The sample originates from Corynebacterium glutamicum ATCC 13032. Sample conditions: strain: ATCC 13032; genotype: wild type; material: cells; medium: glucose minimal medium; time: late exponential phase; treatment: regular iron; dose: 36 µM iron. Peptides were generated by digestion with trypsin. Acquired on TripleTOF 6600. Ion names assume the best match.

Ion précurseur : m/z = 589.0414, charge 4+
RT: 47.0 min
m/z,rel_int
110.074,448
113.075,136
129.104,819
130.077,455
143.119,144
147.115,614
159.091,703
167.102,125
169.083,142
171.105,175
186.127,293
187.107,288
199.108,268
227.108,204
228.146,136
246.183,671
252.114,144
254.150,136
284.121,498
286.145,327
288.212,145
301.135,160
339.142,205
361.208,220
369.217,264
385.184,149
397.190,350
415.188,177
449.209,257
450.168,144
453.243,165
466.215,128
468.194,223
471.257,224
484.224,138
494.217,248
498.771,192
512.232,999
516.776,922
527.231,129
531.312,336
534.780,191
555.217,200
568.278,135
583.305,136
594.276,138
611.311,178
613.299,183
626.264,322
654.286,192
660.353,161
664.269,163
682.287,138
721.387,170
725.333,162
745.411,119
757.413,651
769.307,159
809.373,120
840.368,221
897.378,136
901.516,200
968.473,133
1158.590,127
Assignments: y1 +K (147.115); y2 +V (246.183); y3 +D (361.208); y5 +GI (531.312); y6 +E (660.353); y7 +P (757.413); y10 +WNT (1158.590); b6 (626.264); b7 +V (725.333); b8 +D (840.368); y1-H2O (129.104); int. VDA (286.145); int. SHN (339.142); int. EGID (415.188); int. PEGIDV (611.311); Imm-H (110.074); Imm-W (159.091)
Best match: ASESHNVDAGKVWNTPEGIDVK (confidence 90%)
Calculated monoisotopic mass: 2352.1346 Da; Source protein: methylmalonyl-CoA mutase (Cgl1529, Q8NQA9); Protein positions: 18-39; Measured neutral mass: 2352.136 Da; Residues the ladder does not order: A1-N6, A9-V12, W13-T15, G18-I19